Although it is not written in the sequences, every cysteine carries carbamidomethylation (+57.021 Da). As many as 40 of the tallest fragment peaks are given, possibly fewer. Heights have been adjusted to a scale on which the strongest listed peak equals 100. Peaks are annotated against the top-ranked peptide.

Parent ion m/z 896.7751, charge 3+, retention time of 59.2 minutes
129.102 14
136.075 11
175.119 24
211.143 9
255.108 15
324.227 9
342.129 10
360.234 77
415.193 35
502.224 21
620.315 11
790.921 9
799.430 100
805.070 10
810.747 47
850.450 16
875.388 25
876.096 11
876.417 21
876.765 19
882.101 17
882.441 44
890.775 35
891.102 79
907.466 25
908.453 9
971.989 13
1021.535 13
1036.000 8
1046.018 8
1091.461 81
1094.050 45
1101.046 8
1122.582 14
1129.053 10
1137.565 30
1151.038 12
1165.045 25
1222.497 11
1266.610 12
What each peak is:
ion	m/z
y13++	799.430
b9+	1091.461
p-NH3+++	891.102
y3+	360.234
y20+++	810.747
y18++	1094.050
y7+	882.441
b3+	415.193
p-H2O+++	890.775
y19++	1137.565
y15++	907.466
b7+	875.388
b19++	1165.045
y1+	175.119
b4+	502.224
y16++	971.989
imm. Y	136.075
b10+	1222.497
y5+	620.315
y19-NH3++	1129.053
y13-NH3++	790.921
ID: (+42.01)-TDRSPFETDMLTLTRYVMEKGR
Certainty: 90%
Protein: Fructose-1,6-bisphosphatase isozyme 2 (FBP2, O00757)
Location: 2-23
Protein's organism: Homo sapiens
Order not shown by the fragments: T1-D2, P5-F6, T8-D9, L11-R15, Y16-V17, M18-E19, K20-G21

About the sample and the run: The sample analysed here came from Homo sapiens. Digestion of the proteins employed trypsin. Precursor fragmentation: HCD.